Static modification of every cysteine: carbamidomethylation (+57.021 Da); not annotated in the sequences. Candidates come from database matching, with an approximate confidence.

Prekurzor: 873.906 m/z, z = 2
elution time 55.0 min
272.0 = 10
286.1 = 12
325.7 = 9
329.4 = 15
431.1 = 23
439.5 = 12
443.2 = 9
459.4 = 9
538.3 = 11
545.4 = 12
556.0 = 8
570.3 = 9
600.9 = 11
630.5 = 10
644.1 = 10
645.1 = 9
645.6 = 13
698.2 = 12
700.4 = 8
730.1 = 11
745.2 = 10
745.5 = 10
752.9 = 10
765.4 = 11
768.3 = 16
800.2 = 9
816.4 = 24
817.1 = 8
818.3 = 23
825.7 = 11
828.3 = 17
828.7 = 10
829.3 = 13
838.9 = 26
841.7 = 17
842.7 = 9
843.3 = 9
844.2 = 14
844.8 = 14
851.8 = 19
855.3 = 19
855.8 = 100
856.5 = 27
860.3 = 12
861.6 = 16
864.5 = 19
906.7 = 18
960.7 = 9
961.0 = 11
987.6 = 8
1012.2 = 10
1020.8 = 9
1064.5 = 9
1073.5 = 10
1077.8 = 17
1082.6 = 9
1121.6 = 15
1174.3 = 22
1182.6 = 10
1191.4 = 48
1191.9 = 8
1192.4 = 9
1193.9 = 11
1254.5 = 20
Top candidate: EIVTISEDDDAQQQR (0.99)
Modified residues: none; Molecular formula: C70H115N21O31; Monoisotopic mass: 1745.8068 Da; Bonds covered: 7 of 14; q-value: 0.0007; Measured neutral mass: 1745.797 Da; Stretches of unproven order: E1-I2, V3-T4, S6-D8, A11-Q12, Q13-R15
Annotated peaks: 286.1 = y_2-NH3, 431.1 = y_3, 443.2 = b_4, 538.3 = b_5-H2O, 630.5 = y_5, 745.2 = y_6, 752.9 = y_13++, 843.3 = y_7-NH3, 860.3 = y_7, 1191.4 = y_10

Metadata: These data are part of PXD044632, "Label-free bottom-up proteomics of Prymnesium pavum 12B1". The material is from Prymnesium parvum. Sample conditions: strain: 12B1; material: lyophilized cell pellet; extract: tryptic peptides (urea/SDS lysate). Enzyme: trypsin. Instrument = Orbitrap Fusion; fragmentation = CID. Fragments were measured at unit resolution, so match them within 0.5 m/z.